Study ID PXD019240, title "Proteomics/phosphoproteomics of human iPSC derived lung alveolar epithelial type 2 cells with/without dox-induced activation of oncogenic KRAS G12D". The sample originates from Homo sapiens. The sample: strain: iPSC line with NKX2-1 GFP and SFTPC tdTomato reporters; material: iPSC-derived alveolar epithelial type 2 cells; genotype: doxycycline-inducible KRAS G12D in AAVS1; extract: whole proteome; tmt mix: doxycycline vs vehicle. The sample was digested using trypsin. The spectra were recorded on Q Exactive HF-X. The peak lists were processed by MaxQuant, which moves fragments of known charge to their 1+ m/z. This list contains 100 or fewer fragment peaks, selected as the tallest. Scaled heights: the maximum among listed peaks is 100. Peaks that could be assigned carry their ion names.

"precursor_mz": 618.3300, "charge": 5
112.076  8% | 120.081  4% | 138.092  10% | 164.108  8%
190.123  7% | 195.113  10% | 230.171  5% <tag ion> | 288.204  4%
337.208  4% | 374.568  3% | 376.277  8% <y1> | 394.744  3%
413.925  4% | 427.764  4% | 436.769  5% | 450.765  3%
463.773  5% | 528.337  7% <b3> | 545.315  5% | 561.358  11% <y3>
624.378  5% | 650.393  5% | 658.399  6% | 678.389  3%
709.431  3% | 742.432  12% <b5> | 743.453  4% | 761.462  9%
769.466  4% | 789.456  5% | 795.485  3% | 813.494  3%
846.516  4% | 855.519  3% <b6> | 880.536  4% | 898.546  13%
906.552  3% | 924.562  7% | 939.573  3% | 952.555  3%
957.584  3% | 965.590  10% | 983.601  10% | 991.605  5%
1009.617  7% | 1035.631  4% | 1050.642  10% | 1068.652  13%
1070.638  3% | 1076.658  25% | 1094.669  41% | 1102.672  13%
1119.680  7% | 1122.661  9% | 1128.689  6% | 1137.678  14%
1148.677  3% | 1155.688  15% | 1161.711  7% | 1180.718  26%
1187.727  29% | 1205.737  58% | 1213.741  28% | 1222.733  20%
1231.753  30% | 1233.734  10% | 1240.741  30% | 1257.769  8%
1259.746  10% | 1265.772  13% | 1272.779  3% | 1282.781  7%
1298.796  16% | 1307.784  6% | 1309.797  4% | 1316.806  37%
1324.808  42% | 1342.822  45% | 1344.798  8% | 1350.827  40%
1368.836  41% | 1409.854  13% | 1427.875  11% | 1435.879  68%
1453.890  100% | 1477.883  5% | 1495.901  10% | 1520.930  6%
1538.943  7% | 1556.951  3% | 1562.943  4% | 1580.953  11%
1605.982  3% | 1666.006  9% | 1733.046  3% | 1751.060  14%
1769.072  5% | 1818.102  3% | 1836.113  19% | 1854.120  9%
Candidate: [+229.1629]-GLQVDLQSDGAAAEDIVASEQSLGQK[+229.1629] (0.60) / none of these (0.40)